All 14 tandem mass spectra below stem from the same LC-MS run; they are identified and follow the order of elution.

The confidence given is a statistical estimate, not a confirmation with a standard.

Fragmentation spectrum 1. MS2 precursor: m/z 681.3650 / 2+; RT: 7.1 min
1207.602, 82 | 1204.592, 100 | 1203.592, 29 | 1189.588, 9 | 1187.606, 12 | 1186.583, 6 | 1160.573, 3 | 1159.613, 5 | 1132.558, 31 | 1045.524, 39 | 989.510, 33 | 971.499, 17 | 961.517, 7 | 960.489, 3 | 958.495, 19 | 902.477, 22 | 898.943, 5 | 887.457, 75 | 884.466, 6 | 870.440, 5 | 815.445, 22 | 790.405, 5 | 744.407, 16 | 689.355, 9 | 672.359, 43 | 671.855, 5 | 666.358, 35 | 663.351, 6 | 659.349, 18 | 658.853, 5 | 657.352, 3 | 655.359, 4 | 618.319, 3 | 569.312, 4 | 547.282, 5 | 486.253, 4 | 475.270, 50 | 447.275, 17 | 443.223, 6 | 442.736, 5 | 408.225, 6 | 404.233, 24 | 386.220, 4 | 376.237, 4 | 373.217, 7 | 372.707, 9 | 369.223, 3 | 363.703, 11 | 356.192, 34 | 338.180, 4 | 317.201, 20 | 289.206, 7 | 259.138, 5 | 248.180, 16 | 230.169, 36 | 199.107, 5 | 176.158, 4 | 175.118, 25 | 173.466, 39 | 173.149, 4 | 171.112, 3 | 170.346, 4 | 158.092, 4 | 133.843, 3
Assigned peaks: 158.092 y1-NH3+; 171.112 internal PT-CO; 175.118 y1+; 199.107 internal PT; 230.169 whole tag; 259.138 y2-NH3+; 289.206 a1+; 317.201 b1+; 356.192 y3-NH3+; 373.217 y3+; 376.237 a2+; 386.220 b2-H2O+; 404.233 b2+; 443.223 y4-NH3+; 447.275 a3+; 475.270 b3+; 547.282 y5+; 618.319 y6+; 655.359 b5-H2O+; 672.359 parent-H2O++; 689.355 y7+; 744.407 b6+; 790.405 y8+; 815.445 b7+; 884.466 b8-H2O+; 887.457 y9+; 902.477 b8+; 958.495 y10+; 961.517 a9+; 971.499 b9-H2O+; 989.510 b9+; 1045.524 y11+; 1159.613 a11+; 1187.606 b11+
ID: [+229.1629]-SSAPTAASSPTR
Est. probability: 0.99
Alternative assignments: nothing close

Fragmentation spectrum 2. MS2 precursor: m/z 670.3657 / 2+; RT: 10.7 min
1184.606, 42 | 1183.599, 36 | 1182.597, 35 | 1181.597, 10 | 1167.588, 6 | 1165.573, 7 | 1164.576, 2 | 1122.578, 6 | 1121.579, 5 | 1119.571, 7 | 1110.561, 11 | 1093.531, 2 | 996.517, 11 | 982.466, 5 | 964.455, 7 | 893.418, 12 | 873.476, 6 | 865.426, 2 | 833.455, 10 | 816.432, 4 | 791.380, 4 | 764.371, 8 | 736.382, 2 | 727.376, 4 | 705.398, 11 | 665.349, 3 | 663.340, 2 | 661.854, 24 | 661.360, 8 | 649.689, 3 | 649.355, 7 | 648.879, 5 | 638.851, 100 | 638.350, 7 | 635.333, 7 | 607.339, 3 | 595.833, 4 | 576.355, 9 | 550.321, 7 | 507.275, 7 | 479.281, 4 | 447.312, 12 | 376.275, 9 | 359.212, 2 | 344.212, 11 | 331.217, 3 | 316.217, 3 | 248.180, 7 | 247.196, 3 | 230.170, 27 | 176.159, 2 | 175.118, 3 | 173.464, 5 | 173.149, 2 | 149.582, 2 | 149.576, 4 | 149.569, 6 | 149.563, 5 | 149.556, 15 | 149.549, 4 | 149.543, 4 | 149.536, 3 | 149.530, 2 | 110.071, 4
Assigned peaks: 230.170 whole tag; 316.217 a1+; 344.212 b1+; 376.275 y1+; 447.312 y2+; 479.281 a2+; 507.275 b2+; 576.355 y3+; 607.339 a3+; 635.333 b3+; 661.360 parent-H2O++; 661.854 parent-NH3++; 705.398 y4+; 736.382 a4+; 764.371 b4+; 816.432 y5-NH3+; 833.455 y5+; 865.426 a5+; 893.418 b5+; 964.455 b6+; 996.517 y6+
ID: [+229.1629]-NYQEEAK[+229.1629]
Est. probability: 0.99
Alternative assignments: nothing close

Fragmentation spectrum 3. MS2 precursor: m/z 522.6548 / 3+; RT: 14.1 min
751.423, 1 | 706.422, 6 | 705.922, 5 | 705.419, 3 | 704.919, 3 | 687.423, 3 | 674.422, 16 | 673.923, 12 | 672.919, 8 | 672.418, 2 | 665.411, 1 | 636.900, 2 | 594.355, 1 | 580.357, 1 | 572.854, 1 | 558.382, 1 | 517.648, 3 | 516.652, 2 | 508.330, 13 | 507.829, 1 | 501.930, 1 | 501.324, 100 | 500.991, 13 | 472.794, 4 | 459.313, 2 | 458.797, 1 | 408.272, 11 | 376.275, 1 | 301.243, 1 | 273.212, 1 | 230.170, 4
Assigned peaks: 230.170 whole tag; 376.275 y1+; 408.272 b3++; 459.313 y2-CH4SO+; 472.794 b4++; 501.324 parent-CH4SO+++; 516.652 parent-H2O+++; 558.382 y3-CH4SO+; 687.423 y4-CH4SO+; 751.423 y4+
ID: [+229.1629]-LK[+229.1629]DEVM[+15.9949]K[+229.1629]
Est. probability: 0.90
Alternative assignments: nothing close

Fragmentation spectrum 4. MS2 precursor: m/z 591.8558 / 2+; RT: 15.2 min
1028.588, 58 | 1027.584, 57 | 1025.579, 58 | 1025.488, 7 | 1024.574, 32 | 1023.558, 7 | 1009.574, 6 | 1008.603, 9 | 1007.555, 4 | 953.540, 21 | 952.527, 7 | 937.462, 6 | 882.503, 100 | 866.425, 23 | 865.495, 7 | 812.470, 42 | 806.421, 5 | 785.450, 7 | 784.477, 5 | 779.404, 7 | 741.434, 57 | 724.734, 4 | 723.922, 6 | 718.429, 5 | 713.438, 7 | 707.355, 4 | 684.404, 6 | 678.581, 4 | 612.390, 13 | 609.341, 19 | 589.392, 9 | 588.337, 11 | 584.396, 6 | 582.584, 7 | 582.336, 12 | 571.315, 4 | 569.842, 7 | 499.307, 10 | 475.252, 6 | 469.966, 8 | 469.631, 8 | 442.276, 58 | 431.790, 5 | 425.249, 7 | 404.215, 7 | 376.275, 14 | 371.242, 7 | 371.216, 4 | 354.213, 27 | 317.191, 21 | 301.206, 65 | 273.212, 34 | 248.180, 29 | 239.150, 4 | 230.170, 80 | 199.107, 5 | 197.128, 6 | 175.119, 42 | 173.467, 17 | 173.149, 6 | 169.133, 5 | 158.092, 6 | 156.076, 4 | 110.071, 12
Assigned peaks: 158.092 y1-NH3+; 169.133 internal PV-CO; 175.119 y1+; 197.128 internal PV; 199.107 internal PT; 230.170 whole tag; 273.212 a1+; 301.206 b1+; 354.213 y3-NH3+; 371.242 y3+; 425.249 y4-NH3+; 442.276 y4+; 499.307 b3+; 571.315 y5+; 584.396 a4+; 612.390 b4+; 684.404 y6+; 713.438 a5+; 741.434 b5+; 784.477 a6+; 785.450 y7+; 812.470 b6+; 882.503 y8+
ID: [+229.1629]-APTIEAPVR
Est. probability: 0.99
Alternative assignments: nothing close

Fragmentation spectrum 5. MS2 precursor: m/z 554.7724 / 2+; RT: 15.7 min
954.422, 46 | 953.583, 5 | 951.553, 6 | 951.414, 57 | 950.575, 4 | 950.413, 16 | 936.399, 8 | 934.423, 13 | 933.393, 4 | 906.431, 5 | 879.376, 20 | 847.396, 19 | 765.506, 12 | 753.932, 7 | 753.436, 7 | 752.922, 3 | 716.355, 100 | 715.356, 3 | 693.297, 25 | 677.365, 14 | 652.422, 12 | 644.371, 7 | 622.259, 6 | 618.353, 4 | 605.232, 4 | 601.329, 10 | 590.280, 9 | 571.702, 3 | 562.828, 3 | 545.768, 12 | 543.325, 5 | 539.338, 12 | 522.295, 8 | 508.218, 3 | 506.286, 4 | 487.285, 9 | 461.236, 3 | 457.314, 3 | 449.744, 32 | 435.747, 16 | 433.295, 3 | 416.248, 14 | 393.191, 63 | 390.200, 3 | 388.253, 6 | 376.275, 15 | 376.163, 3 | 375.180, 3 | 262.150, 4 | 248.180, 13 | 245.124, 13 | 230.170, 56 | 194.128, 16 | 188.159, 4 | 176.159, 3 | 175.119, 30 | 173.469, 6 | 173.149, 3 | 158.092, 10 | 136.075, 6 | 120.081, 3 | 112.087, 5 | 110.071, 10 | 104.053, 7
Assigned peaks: 104.053 imm(M); 112.087 imm(R-NH3); 158.092 y1-NH3+; 175.119 y1+; 230.170 whole tag; 245.124 y2-NH3+; 262.150 y2+; 375.180 y3-H2O+; 376.163 y3-NH3+; 388.253 a1+; 393.191 y3+; 416.248 b1+; 487.285 b2+; 508.218 y4+; 545.768 parent-H2O++; 601.329 b3+; 605.232 y5-NH3+; 622.259 y5+; 693.297 y6+; 716.355 b4+; 847.396 b5+; 906.431 a6+; 934.423 b6+
ID: [+229.1629]-WANDMSR
Est. probability: 0.99
Alternative assignments: nothing close

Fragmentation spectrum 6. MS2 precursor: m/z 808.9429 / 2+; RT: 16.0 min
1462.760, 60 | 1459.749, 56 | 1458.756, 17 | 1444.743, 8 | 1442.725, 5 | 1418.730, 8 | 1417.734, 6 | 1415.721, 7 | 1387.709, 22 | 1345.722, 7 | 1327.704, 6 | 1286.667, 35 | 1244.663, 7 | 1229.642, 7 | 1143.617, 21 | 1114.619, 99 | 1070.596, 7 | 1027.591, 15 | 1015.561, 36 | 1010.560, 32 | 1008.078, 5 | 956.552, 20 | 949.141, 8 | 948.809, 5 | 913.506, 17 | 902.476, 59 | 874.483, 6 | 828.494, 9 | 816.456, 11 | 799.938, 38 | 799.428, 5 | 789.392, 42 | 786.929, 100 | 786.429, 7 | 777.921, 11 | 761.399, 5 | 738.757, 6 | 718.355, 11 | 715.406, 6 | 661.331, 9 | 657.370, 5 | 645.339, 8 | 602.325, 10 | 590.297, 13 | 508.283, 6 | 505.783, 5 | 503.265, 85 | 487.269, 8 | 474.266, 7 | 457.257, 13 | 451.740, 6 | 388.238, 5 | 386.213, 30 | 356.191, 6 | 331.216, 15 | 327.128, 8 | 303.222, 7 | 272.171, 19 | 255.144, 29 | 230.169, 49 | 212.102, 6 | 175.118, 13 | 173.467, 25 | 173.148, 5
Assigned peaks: 175.118 y1+; 230.169 whole tag; 255.144 y2-NH3+; 272.171 y2+; 303.222 a1+; 331.216 b1+; 356.191 y3-NH3+; 388.238 b2+; 474.266 y4+; 503.265 b3+; 505.783 y10-NH3++; 590.297 b4+; 602.325 y5+; 661.331 b5+; 715.406 y6+; 718.355 b6+; 761.399 a7+; 789.392 b7+; 799.938 parent-H2O++; 828.494 y7+; 874.483 a8+; 902.476 b8+; 956.552 y9+; 1010.560 y10-NH3+; 1015.561 b9+; 1027.591 y10+; 1114.619 y11+; 1143.617 b10+; 1229.642 y12+; 1244.663 b11+; 1286.667 y13+; 1327.704 b12-H2O+; 1345.722 b12+
ID: [+229.1629]-TGDSAGALIQTTPR
Est. probability: 0.99
Alternative assignments: nothing close

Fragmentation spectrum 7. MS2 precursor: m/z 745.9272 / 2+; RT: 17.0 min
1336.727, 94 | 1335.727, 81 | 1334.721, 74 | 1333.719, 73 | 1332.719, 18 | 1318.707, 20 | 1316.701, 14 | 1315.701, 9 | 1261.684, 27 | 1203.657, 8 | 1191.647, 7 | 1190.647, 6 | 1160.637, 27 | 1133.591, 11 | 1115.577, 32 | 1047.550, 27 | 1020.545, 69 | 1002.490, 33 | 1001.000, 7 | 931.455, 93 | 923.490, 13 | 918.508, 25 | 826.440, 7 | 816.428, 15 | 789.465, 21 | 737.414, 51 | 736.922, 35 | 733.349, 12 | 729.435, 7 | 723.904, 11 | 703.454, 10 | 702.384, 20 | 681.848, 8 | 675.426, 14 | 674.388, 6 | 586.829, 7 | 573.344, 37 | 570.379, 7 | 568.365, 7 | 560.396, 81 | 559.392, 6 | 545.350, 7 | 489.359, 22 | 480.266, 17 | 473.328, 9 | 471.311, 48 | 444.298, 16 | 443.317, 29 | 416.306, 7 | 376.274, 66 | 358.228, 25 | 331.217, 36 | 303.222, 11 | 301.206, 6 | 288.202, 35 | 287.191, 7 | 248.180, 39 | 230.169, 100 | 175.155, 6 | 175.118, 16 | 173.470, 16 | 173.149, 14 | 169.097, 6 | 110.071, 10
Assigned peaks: 230.169 whole tag; 303.222 a1+; 331.217 b1+; 376.274 y1+; 416.306 a2+; 444.298 b2+; 489.359 y2+; 545.350 a3+; 560.396 y3+; 573.344 b3+; 674.388 a4+; 675.426 y4+; 702.384 b4+; 736.922 parent-H2O++; 737.414 parent-NH3++; 789.465 y5+; 816.428 b5+; 918.508 y6+; 931.455 b6+; 1002.490 b7+; 1047.550 y7+; 1115.577 b8+; 1160.637 y8+
ID: [+229.1629]-TLEENDALK[+229.1629]
Est. probability: 0.99
Alternative assignments: nothing close

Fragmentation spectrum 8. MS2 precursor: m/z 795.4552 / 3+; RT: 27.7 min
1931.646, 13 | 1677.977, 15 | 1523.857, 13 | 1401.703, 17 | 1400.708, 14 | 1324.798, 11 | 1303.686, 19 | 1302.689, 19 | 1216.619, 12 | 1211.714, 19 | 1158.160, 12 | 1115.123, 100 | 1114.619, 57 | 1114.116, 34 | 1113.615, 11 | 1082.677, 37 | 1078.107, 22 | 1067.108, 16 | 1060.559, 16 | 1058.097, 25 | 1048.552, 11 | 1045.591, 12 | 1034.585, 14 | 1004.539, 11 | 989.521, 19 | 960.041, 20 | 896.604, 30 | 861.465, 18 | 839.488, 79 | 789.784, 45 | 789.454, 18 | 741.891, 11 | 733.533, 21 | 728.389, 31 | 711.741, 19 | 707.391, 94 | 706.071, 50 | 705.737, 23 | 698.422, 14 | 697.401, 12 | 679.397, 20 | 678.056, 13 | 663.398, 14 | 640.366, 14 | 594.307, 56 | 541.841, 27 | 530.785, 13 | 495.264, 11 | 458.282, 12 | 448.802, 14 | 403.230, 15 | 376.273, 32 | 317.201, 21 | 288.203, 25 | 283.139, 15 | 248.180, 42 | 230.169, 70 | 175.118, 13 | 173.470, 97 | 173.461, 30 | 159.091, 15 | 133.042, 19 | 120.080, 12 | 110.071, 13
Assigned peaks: 159.091 imm(W); 230.169 whole tag; 283.139 internal PGQ; 317.201 b1+; 376.273 y1+; 448.802 y3++; 541.841 y4++; 594.307 b3+; 679.397 a4+; 698.422 y7++; 707.391 b4+; 733.533 y2+; 789.454 parent-H2O+++; 789.784 parent-NH3+++; 839.488 y10++; 861.465 b6+; 896.604 y3+; 989.521 b7+; 1034.585 y13++; 1060.559 b8+; 1082.677 y4+; 1211.714 y5+; 1302.689 b10+; 1303.686 b10+ 13C; 1324.798 y6+; 1677.977 y10+
ID: [+229.1629]-SYNLPGQALEWYK[+229.1629]K[+229.1629]
Est. probability: 0.99
Alternative assignments: nothing close

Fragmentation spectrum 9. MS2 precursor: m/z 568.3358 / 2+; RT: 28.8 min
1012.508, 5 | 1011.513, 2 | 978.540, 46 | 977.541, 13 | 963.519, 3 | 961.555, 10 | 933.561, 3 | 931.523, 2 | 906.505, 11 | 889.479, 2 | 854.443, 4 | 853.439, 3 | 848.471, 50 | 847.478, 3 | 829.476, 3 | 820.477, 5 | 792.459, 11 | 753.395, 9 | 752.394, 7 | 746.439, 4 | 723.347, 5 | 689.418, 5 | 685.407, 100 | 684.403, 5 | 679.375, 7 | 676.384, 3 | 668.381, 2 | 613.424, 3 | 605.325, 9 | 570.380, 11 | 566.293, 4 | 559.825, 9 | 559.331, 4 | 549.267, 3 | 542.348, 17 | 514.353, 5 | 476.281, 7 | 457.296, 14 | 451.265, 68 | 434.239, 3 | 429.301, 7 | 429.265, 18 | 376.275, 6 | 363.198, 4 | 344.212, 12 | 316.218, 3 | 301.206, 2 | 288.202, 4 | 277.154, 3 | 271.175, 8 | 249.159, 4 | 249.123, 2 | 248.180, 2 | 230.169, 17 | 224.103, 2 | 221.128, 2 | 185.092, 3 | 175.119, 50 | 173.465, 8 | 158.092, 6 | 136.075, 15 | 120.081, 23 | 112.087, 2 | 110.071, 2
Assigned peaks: 112.087 imm(R-NH3); 136.075 imm(Y); 158.092 y1-NH3+; 175.119 y1+; 230.169 whole tag; 249.159 internal YI-CO; 271.175 y2-NH3+; 277.154 internal YI; 288.202 y2+; 316.218 a1+; 344.212 b1+; 429.301 a2+; 434.239 y3-NH3+; 451.265 y3+; 457.296 b2+; 549.267 y4-NH3+; 559.331 parent-H2O++; 559.825 parent-NH3++; 566.293 y4+; 570.380 b3+; 668.381 b4-NH3+; 679.375 y5+; 685.407 b4+; 792.459 y6+; 820.477 a5+; 848.471 b5+; 933.561 a6+; 961.555 b6+
ID: [+229.1629]-NILDYIR
Est. probability: 0.99
Alternative assignments: nothing close
Apparently also in the isolation window: [+229.1629]-AQIFGTTFEITSR (3+, m/z 567.31): 363.198 y3+; 429.265 b2+; 476.281 y4+; 542.348 b3+; 605.325 y5+; 689.418 b4+; 746.439 b5+; 752.394 y6+; 853.439 y7+; 1011.513 y9+

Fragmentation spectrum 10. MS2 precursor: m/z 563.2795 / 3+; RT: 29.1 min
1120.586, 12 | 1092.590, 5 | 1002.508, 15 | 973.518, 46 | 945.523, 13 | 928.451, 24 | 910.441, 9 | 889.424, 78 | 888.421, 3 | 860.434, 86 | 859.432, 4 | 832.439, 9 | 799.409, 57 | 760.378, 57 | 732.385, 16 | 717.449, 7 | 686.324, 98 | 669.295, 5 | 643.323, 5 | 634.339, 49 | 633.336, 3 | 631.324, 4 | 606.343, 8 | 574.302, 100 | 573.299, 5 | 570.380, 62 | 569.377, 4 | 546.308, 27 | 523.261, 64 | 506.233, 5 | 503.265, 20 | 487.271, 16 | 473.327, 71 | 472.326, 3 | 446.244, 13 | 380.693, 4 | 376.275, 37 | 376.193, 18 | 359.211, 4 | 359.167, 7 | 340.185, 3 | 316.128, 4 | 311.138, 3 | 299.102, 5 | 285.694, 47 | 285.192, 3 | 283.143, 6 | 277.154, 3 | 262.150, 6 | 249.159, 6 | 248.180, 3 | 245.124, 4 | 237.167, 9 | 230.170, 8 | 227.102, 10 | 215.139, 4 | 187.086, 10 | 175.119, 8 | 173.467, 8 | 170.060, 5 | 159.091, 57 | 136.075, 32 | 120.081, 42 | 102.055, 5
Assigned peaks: 102.055 imm(E); 120.081 imm(F); 136.075 imm(Y); 159.091 imm(W); 175.119 y1+; 230.170 whole tag; 245.124 y2-NH3+; 249.159 internal LY-CO; 262.150 y2+; 277.154 internal LY; 283.143 internal YF-CO; 311.138 internal YF; 316.128 internal WE; 359.167 y3-NH3+; 376.193 y3+; 446.244 b2+; 503.265 b3+; 506.233 y4-NH3+; 523.261 y4+; 546.308 a4+; 574.302 b4+; 669.295 y5-NH3+; 686.324 y5+; 732.385 a5+; 760.378 b5+; 799.409 y6+; 889.424 b6+; 910.441 y7-H2O+; 928.451 y7+; 1002.508 b7+
ID: [+229.1629]-TDGAWELYFNSR
Est. probability: 0.99
Alternative assignments: nothing close

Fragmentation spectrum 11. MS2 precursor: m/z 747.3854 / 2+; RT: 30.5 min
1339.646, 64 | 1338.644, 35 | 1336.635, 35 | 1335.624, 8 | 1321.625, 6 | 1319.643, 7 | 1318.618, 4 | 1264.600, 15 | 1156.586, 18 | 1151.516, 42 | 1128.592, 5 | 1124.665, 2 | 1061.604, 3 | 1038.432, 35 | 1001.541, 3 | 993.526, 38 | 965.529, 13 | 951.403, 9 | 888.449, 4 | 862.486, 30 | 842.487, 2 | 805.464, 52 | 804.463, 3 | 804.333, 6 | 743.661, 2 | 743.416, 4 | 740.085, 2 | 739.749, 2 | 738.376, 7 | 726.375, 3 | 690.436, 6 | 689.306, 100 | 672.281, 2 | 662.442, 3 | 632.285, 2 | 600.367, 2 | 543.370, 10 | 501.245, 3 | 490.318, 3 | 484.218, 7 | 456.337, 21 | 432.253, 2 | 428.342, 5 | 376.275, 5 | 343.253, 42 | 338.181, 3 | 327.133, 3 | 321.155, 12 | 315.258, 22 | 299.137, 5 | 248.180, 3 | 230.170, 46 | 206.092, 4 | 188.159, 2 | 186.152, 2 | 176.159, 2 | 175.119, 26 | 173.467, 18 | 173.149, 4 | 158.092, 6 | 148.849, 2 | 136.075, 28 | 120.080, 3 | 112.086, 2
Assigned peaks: 112.086 imm(R-NH3); 120.080 imm(F); 136.075 imm(Y); 158.092 y1-NH3+; 175.119 y1+; 230.170 whole tag; 299.137 internal YY-CO; 315.258 a1+; 321.155 y2-NH3+; 327.133 internal YY; 338.181 y2+; 343.253 b1+; 428.342 a2+; 456.337 b2+; 484.218 y3-NH3+; 501.245 y3+; 543.370 b3+; 632.285 y4+; 662.442 a4+; 672.281 y5-NH3+; 689.306 y5+; 690.436 b4+; 738.376 parent-H2O++; 804.333 y6+; 805.464 b5+; 862.486 b6+; 951.403 y7+; 965.529 a7+; 993.526 b7+; 1038.432 y8+; 1128.592 a8+; 1151.516 y9+; 1156.586 b8+; 1319.643 b9+
ID: [+229.1629]-LISFDGMYYR
Est. probability: 0.99
Alternative assignments: nothing close

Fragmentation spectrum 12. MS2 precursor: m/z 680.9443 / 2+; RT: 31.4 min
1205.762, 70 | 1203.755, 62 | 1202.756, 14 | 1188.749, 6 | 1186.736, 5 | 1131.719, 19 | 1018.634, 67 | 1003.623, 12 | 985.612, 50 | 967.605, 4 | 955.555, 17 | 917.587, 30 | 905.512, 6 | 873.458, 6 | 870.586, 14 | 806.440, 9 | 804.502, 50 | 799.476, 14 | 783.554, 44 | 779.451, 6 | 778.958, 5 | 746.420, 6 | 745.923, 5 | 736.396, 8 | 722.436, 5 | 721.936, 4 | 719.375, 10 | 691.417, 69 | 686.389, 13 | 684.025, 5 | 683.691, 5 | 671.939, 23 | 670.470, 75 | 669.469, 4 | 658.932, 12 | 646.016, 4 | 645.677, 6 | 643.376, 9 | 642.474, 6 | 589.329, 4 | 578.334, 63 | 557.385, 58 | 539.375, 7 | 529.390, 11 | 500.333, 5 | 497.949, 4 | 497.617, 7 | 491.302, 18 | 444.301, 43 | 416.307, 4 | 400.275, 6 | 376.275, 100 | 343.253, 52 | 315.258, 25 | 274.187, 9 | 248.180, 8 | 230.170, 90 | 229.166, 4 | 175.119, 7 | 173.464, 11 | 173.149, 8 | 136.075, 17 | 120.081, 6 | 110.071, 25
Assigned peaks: 230.170 whole tag; 315.258 a1+; 343.253 b1+; 376.275 y1+; 416.307 a2+; 444.301 b2+; 491.302 y2+; 529.390 a3+; 539.375 b3-H2O+; 557.385 b3+; 578.334 y3+; 642.474 a4+; 670.470 b4+; 671.939 parent-H2O++; 691.417 y4+; 783.554 b5+; 804.502 y5+; 870.586 b6+; 917.587 y6+; 967.605 b7-H2O+; 985.612 b7+; 1018.634 y7+
ID: [+229.1629]-LTLLLSDK[+229.1629]
Est. probability: 0.99
Alternative assignments: nothing close

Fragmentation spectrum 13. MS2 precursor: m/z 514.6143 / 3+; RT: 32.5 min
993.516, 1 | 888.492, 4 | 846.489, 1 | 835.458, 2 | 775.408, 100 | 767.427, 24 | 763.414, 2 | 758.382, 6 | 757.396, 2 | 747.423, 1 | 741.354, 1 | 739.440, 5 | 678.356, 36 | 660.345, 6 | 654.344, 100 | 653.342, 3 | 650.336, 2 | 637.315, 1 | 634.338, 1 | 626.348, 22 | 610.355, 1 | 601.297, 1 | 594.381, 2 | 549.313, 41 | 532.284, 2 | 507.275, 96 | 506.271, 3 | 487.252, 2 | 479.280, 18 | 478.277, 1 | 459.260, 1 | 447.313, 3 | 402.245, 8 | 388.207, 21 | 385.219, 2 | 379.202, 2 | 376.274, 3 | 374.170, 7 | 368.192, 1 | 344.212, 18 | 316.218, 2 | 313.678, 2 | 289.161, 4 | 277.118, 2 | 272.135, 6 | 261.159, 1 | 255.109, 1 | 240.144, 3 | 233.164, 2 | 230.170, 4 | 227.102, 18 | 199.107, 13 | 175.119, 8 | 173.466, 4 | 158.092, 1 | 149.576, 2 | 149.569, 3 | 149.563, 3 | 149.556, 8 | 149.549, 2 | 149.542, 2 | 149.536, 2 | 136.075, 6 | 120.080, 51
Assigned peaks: 120.080 imm(F); 136.075 imm(Y); 158.092 y1-NH3+; 175.119 y1+; 199.107 internal PE-CO; 227.102 internal PE; 230.170 whole tag; 233.164 internal FL-CO; 261.159 internal FL; 272.135 y2-NH3+; 277.118 internal EF; 289.161 y2+; 316.218 a1+; 344.212 b1+; 374.170 internal PEF; 379.202 y6-H2O++; 385.219 y3-NH3+; 388.207 y6++; 402.245 y3+; 479.280 a2+; 487.252 internal FLPE; 507.275 b2+; 532.284 y4-NH3+; 549.313 y4+; 601.297 internal PEFLN; 626.348 a3+; 637.315 b3-NH3+; 654.344 b3+; 660.345 y5-H2O+; 678.356 y5+; 757.396 y6-H2O+; 758.382 y6-NH3+; 767.427 b4+; 775.408 y6+; 888.492 y7+; 993.516 b6+
ID: [+229.1629]-NYFLPEFLNR
Est. probability: 0.99
Alternative assignments: nothing close

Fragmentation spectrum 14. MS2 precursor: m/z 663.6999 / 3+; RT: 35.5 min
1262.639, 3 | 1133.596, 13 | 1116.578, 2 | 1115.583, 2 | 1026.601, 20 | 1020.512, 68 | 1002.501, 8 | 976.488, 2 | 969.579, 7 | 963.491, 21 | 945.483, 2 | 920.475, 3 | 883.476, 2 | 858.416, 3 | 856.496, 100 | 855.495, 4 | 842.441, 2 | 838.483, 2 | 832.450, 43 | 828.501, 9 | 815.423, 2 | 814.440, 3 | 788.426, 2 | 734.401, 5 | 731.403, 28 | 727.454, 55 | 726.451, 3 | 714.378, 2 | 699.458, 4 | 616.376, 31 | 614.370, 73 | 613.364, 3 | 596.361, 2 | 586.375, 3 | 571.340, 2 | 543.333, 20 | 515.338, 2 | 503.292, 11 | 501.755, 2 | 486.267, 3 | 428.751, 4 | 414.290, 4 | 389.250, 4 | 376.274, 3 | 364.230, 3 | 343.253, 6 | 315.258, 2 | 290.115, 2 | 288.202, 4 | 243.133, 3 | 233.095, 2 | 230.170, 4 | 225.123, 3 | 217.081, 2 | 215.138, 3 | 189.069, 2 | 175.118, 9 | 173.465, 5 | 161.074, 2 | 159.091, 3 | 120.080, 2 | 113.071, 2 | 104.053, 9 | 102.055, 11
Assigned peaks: 102.055 imm(E); 104.053 imm(M); 161.074 internal GM-CO; 175.118 y1+; 189.069 internal GM; 215.138 internal TI; 217.081 internal TD; 225.123 internal LE-H2O; 230.170 whole tag; 233.095 internal MT; 243.133 internal LE; 288.202 y2+; 290.115 internal GMT; 315.258 a1+; 343.253 b1+; 389.250 y3+; 414.290 b2+; 486.267 y4-NH3+; 501.755 y9-H2O++; 503.292 y4+; 515.338 a3+; 543.333 b3+; 586.375 a4+; 596.361 b4-H2O+; 614.370 b4+; 616.376 y5+; 699.458 a5+; 714.378 y6-NH3+; 727.454 b5+; 731.403 y6+; 814.440 y7-H2O+; 815.423 y7-NH3+; 828.501 a6+; 832.450 y7+; 838.483 b6-H2O+; 856.496 b6+; 945.483 y8-H2O+; 963.491 y8+; 969.579 b7+; 1002.501 y9-H2O+; 1020.512 y9+; 1026.601 b8+; 1115.583 y10-H2O+; 1116.578 y10-NH3+; 1133.596 y10+; 1262.639 y11+
ID: [+229.1629]-IAEALELGMTDLNTIR
Est. probability: 0.99
Alternative assignments: nothing close

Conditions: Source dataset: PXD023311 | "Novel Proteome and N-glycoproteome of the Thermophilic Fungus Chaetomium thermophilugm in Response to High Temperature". Taxonomy: Thermochaetoides thermophila. Sample details: strain: CGMCC 3.17990; material: mycelium; medium: CCM medium; time: 3 days growth; temperature: 30, 50 and 55 °C mixed in one TMT set; fraction: 4. Enzyme: trypsin. Recorded with HCD fragmentation (instrument: Q Exactive Plus).